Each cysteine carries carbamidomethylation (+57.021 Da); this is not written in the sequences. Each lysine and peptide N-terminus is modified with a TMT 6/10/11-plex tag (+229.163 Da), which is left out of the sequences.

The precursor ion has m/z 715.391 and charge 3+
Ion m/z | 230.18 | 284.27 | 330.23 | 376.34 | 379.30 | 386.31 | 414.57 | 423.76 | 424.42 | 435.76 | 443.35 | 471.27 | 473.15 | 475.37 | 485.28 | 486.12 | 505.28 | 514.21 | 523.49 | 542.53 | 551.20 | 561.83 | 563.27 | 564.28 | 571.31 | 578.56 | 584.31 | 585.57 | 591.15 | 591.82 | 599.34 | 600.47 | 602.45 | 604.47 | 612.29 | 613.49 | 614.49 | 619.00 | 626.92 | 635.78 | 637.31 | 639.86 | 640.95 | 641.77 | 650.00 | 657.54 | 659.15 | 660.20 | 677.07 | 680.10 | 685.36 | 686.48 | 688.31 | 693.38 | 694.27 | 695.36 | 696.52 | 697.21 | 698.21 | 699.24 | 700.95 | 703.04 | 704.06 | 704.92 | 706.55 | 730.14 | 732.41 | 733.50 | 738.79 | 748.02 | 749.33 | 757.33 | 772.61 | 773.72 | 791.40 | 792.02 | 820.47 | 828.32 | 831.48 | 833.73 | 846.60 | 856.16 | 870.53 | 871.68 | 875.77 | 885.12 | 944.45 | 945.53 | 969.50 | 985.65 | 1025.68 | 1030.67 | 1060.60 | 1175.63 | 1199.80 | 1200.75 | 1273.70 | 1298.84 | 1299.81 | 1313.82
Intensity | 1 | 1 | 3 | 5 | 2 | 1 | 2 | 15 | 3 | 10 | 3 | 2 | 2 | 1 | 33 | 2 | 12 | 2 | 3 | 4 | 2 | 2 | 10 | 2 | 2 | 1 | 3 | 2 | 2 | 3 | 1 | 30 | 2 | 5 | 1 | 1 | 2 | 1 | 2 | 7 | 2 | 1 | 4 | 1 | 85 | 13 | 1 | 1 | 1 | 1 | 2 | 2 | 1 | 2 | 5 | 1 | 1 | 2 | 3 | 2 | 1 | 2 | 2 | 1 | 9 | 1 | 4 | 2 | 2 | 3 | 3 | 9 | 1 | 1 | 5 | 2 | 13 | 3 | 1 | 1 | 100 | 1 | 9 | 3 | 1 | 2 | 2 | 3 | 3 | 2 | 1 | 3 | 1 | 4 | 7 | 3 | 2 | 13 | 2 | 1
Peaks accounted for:
ion	m/z
y4	563.27
y6 +VS	749.33
y7 +P	846.60
y7++	423.76
y8 +V	945.53
y10 +DD	1175.63
b2 +VN	443.35
b3 +V	542.53
b5 +GS	686.48
b6 +A	757.33
b7 +L	870.53
b7++	435.76
b8 +V	969.50
b8++	485.28
b10 +DD	1199.80
b10++	600.47
b11 +V	1298.84
b11++	650.00
b13++ +PV	748.02
b14++ +S	791.40
y6-NH3	732.41
b11-H2O++	640.95
y4 13C	564.28
y6-NH3 13C	733.50
b7 13C	871.68
b10 13C	1200.75
b11 13C	1299.81
Candidate peptides:
- VNVGSALVDDVPVSPQYR - almost certain, 99%
Elemental formula: C92[13C]4H155N24[15N]O30
Theoretical neutral mass: 2143.1476 Da
Intensity explained: 67%
From protein: ATP-grasp domain-containing protein (PAPYR_3956, A0ABQ8UL09)
Protein positions: 268-285
Organism: Paratrimastix pyriformis
Neutral mass: 2143.151 Da

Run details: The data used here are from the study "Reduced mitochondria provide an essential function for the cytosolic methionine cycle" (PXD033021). Species sampled: Paratrimastix pyriformis. Digestion of the proteins employed trypsin. Mass spectrometer Orbitrap Fusion, fragmentation CID. Expect fragment mass errors of up to 0.5 m/z.